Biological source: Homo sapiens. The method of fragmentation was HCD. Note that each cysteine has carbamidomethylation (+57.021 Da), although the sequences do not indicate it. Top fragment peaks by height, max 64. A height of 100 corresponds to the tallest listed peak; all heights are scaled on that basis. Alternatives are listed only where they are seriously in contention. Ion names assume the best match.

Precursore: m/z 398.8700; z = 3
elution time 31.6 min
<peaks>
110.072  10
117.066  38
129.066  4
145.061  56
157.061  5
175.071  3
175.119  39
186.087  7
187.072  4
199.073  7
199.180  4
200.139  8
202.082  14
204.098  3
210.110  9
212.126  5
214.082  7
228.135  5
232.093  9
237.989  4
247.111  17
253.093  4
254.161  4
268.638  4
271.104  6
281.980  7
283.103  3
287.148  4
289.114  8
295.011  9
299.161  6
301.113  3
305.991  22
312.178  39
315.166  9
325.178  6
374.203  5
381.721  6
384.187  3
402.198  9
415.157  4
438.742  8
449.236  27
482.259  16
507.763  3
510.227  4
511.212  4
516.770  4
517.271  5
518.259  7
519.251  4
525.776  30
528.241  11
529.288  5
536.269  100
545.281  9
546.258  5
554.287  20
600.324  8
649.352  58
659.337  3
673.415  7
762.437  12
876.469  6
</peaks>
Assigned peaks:
175.119,y(1)+
312.178,y(2)+
449.236,y(3)+
536.269,y(4)+
268.638,y(4)++
649.352,y(5)+
325.178,y(5)++
762.437,y(6)+
381.721,y(6)++
438.742,y(7)++
482.259,y(8)++
525.776,y(9)++
554.287,y(10)++
145.061,b(2)+
232.093,b(3)+
659.337,b(7)+
518.259,y(4)-H2O+
516.770,y(9)-H2O++
545.281,y(10)-H2O++
214.082,b(3)-H2O+
301.113,b(4)-H2O+
415.157,b(5)-H2O+
528.241,b(6)-H2O+
117.066,a(2)+
204.098,a(3)+
157.061,internal SS-H2O
175.071,internal SS
200.139,internal NL-CO
202.082,internal SN
228.135,internal NL
271.104,internal SSN-H2O
289.114,internal SSN
315.166,internal SNL
402.198,internal SSNL
110.072,imm. H
517.271,y(9)-H2O++ isotope
Assignment: SGSSNLLSHHR, probability 0.99
Mods: none; Calculated mass: 1193.5901 Da; Precursor mass error: -1.6 ppm; Explained intensity: 77%; Bond coverage: 10 of 10; Source protein: Zinc finger protein 544 (ZNF544, Q6NX49); Protein positions: 670-680